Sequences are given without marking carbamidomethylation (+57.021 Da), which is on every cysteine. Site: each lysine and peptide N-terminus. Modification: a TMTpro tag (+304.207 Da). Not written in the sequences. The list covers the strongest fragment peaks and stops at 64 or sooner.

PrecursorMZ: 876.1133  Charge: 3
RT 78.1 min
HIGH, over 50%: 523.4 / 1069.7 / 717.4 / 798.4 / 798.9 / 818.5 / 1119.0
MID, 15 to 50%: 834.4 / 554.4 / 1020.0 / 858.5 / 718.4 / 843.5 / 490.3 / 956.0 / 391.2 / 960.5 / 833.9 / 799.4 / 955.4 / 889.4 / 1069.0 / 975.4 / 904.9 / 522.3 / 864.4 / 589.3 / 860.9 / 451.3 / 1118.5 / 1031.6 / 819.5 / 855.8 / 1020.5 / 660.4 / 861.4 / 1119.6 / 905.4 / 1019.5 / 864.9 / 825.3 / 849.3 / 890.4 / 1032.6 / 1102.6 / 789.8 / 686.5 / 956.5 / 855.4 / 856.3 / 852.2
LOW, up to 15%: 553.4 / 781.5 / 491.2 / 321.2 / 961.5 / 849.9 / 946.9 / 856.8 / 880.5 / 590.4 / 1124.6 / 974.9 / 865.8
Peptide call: TFVEVDENGTQAAAATGAVVSER, probability 0.99
Molecular formula: C105[13C]7H181N29[15N]2O41
Calculated monoisotopic mass: 2625.3207 Da
Intensity explained: 46%
Bond coverage: 14 of 22
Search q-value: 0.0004
Protein: Serpin B12 (SERPINB12, Q96P63)
Position in protein: 348-370
Organism: Homo sapiens
Order not shown by the fragments: T1-F2, V3-E4, D6-E7, N8-Q11, S21-R23
Marked peaks: [(717.4, "y7+"), (798.4, "b12++"), (818.5, "y8+"), (1119.0, "b20++"), (834.4, "b13++"), (1020.0, "b18++"), (718.4, "y7+ M+1"), (490.3, "y4+"), (956.0, "b16++"), (391.2, "y3+"), (960.5, "y10+"), (889.4, "y9+"), (1069.0, "b19++"), (904.9, "b15++"), (589.3, "y5+"), (1031.6, "y11+"), (819.5, "y8+ M+1"), (660.4, "y6+"), (890.4, "y9+ M+1"), (1032.6, "y11+ M+1"), (1102.6, "y12+"), (553.4, "b2+"), (781.5, "b4+"), (491.2, "y4+ M+1"), (961.5, "y10+ M+1"), (880.5, "b5+"), (590.4, "y5+ M+1"), (1124.6, "b7+")]

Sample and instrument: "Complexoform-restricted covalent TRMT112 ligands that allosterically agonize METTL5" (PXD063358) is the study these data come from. Taxon: Homo sapiens. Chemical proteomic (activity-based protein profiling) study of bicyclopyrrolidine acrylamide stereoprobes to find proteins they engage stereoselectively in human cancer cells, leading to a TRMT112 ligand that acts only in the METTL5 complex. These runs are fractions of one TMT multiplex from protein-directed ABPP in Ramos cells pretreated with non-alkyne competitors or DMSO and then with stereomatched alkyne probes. Sample details: strain: Ramos; material: cells; extract: streptavidin enrichment of probe-labelled proteins (protein-directed ABPP); method: TMT multiplex, MS3, Orbitrap; multiplexed conditions: DMSO or competitors FWG-1A, FWG-1B, FWG-2A, FWG-2B (50 µM, 3 h) followed by alkyne probes FWG-3A, FWG-3B, FWG-4A, FWG-4B (10 µM, 1 h); fraction: 05. Proteolysis: trypsin. Note that fragmentation was by CID. Fragment tolerance: 0.5 m/z.